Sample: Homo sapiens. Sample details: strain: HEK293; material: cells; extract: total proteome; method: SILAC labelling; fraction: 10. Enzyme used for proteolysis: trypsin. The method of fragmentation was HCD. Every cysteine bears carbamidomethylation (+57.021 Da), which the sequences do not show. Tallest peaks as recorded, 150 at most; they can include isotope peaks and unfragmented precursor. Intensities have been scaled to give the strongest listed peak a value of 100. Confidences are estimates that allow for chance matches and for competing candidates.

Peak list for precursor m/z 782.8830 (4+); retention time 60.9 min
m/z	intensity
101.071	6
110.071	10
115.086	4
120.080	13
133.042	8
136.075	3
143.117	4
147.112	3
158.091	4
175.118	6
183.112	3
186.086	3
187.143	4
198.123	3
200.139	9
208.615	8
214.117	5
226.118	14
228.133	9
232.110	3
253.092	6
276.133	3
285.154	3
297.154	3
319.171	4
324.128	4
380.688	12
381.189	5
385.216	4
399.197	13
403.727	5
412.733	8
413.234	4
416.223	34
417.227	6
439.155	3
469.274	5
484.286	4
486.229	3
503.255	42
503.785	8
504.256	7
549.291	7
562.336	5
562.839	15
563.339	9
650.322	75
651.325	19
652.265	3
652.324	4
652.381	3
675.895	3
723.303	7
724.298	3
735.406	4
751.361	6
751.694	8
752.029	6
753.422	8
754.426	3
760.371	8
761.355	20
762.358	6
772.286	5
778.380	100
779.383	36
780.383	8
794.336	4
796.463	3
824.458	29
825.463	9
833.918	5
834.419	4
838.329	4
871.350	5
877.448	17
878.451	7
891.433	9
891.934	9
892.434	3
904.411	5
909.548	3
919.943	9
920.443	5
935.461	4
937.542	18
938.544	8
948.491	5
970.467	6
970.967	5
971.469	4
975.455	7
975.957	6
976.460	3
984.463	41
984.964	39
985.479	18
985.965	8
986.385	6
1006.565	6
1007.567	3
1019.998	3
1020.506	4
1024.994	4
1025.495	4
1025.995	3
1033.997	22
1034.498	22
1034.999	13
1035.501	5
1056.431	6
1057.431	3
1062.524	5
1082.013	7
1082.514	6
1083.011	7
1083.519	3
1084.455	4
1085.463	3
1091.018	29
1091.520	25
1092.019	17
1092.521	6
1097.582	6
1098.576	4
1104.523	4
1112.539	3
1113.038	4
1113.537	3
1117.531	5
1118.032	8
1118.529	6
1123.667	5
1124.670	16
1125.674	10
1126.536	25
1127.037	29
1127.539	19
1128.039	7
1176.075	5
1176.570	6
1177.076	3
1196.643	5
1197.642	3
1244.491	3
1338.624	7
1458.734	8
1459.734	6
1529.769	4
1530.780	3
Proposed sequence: EVRVPATALCVFDAHDGEVNAVQFSPGSR
How sure: confident, 99%
Mods: only the fixed ones
Molecular formula: C135H210N40O44S
Calculated mass: 3127.5145 Da
Error: -3.7 ppm
Bonds covered: 23 of 28
Source protein: Autophagy-related protein 16-1 (ATG16L1, Q676U5)
Position in protein: 307-335
Organism: Homo sapiens
Stretches of unproven order: E1-R3, P5-A6, F12-D13, G27-S28
Peak labels:
- y7, 778.380
- y6, 650.322
- y5, 503.255
- b18++, 984.463
- b18++ M+1, 984.964
- y7 M+1, 779.383
- y4, 416.223
- b20++, 1091.018
- b21++ M+1, 1127.037
- b8, 824.458
- b21++, 1126.536
- b20++ M+1, 1091.520
- b19++, 1033.997
- b19++ M+1, 1034.498
- y7-NH3, 761.355
- b21++ M+2, 1127.539
- y6 M+1, 651.325
- b9, 937.542
- b28+++, 985.479
- b20++ M+2, 1092.019
- y8, 877.448
- immonium F, 120.080
- y4-NH3, 399.197
- b19++ M+2, 1034.999
- y7-H2O++, 380.688
- immonium H, 110.071
- b8 M+1, 825.463
- b16++, 891.433
- int VQ-CO, 200.139
- b17++, 919.943
- int VQ, 228.133
- b16++ M+1, 891.934
- b7, 753.422
- b21-NH3++, 1118.032
- immonium C(cam), 133.042
- y7 M+2, 780.383
- y4++, 208.615
- b8++, 412.733
- b9 M+1, 938.544
- b21+++ M+1, 751.694
- y7-H2O, 760.371
- b13, 1458.734
- y8 M+1, 878.451
- y5 M+1, 504.256
- b10++, 549.291
- b18-H2O++, 975.455
- b21++ M+3, 1128.039
- b20-H2O++ M+2, 1083.011
- b20-H2O++, 1082.013
- b10, 1097.582
- b21+++, 751.361
- b20++ M+3, 1092.521
- b21-NH3++ M+1, 1118.529
- immonium Q, 101.071
- y4 M+1, 417.227
- y1, 175.118
- b20-H2O++ M+1, 1082.514
- int HD, 253.092
- b22++ M+1, 1176.570
- b21+++ M+2, 752.029
- b18-H2O++ M+1, 975.957
- y7-NH3 M+1, 762.358
- b13 M+1, 1459.734
- b17++ M+1, 920.443
- b22++, 1176.075
- b21-H2O++, 1117.531
- b9++, 469.274
- y7-H2O++ M+1, 381.189
- b8-H2O++, 403.727
- b15++, 833.918
- int VN, 214.117
- y9, 948.491
- y10, 1062.524
- b19++ M+3, 1035.501
- b11, 1196.643
- b8++ M+1, 413.234
- b19-H2O++ M+1, 1025.495
- y1-NH3, 158.091
- int DAH, 324.128
- b4, 484.286
- b14, 1529.769
- b15++ M+1, 834.419
- b7-H2O, 735.406
- y3, 319.171
- b19-H2O++, 1024.994
- y6 M+2, 652.324
- b3, 385.216
- b10 M+1, 1098.576
- a8, 796.463
- int DAHD, 439.155
- b18-H2O++ M+2, 976.460
- b22++ M+2, 1177.076
- a9, 909.548
- int NA, 186.086
- b14 M+1, 1530.780
- b16++ M+2, 892.434
- b11 M+1, 1197.642
- b6, 652.381
- int VNA, 285.154
- b20-H2O++ M+3, 1083.519
- y5-NH3, 486.229
- b19-H2O++ M+2, 1025.995
- b7 M+1, 754.426
- int QF, 276.133